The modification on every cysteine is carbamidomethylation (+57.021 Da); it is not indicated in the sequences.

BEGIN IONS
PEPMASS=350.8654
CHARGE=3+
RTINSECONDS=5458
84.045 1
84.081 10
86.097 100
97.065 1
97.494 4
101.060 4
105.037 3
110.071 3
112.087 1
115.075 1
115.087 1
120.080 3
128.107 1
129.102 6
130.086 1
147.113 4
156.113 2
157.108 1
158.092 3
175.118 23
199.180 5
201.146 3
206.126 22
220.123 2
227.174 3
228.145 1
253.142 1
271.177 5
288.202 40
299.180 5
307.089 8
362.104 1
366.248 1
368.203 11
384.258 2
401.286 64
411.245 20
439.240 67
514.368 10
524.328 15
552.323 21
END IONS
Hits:
1. RAAS[+79.9663]ALLLR (99%)
Modified residues: phosphorylation on S4
Formula: C42H80N15O14P
Mass error: -0.3 ppm
Matched intensity: 76%
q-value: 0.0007
Order taken from the database: R1-A2, S4-A5
Fragment assignments: L/I immonium at 86.097; R-NH3 immonium at 112.087; y1-H2O+ at 157.108; y1-NH3+ at 158.092; y1+ at 175.118; int. LL-CO at 199.180; y3++ at 201.146; b5-H3PO4++ at 220.123; int. LL at 227.174; b2+ at 228.145; y2-NH3+ at 271.177; y2+ at 288.202; b3+ at 299.180; b4-H3PO4+ at 368.203; y3-NH3+ at 384.258; y3+ at 401.286; b5-H3PO4+ at 439.240; y4+ at 514.368; b6-H3PO4+ at 552.323

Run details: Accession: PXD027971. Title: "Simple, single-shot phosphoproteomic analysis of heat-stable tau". The study covers Macaca mulatta and Rattus norvegicus. Conditions of this sample: material: dorsolateral prefrontal cortex; time: 15.5 years of age; age group: young; extract: heat-stable fraction, TiO2 phosphopeptide enrichment. Digestion was done with trypsin. For these measurements the instrument was Q Exactive.